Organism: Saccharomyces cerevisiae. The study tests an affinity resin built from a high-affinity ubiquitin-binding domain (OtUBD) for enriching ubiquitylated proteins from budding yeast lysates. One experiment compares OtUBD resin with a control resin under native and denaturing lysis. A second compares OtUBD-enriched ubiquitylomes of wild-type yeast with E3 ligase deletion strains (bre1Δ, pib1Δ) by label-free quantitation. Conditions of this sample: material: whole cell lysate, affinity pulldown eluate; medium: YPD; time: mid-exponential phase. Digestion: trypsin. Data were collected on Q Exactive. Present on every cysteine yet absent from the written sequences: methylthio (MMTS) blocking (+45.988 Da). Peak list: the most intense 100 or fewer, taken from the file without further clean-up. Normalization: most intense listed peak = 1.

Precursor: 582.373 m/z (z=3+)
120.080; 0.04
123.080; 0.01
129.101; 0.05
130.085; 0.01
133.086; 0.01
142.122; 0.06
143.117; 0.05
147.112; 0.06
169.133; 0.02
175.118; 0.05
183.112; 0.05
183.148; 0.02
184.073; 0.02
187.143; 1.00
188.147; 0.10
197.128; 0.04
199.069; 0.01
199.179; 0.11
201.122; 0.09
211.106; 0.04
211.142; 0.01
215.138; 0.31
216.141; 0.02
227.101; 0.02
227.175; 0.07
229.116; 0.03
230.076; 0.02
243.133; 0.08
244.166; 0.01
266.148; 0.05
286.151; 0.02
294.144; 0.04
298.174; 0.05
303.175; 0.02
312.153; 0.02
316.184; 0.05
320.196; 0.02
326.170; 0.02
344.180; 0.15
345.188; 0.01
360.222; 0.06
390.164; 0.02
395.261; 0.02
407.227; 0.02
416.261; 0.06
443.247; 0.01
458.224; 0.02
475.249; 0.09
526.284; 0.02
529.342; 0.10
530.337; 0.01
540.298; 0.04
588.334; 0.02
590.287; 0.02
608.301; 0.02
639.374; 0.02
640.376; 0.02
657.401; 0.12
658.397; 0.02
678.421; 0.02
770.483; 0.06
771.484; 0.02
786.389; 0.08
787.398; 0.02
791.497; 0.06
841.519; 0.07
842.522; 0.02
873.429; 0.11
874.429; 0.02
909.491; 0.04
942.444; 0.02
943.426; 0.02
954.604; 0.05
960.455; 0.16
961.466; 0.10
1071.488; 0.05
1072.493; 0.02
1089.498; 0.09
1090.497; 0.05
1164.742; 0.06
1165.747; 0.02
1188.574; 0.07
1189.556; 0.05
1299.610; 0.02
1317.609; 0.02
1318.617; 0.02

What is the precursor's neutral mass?
1744.097 Da, the result of (m/z minus 1.00728) times 3.

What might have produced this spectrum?
1. ILVGPTPLLALQLIQR	0.99

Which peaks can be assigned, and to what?
175.12 y1, 199.18 a2, 227.18 b2, 286.15 y2-17, 303.18 y2, 416.26 y3, 529.34 y4, 657.40 y5, 678.42 b7, 770.48 y6, 771.48 y6+i, 791.50 b8, 841.52 y7, 842.52 y7+i, 954.60 y8, 1164.74 y10, 1165.75 y10+i

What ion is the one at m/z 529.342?
m/z: 529.342 | Ion: y4 | Description: the last 4 residues (LIQR), charge 1+

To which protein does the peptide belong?
CCA tRNA nucleotidyltransferase, mitochondrial (CCA1, P21269), residues 268 to 283.

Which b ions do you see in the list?
b2, b7 and b8.

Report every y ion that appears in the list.
y1, y2, y3, y4, y5, y6, y7, y8 and y10.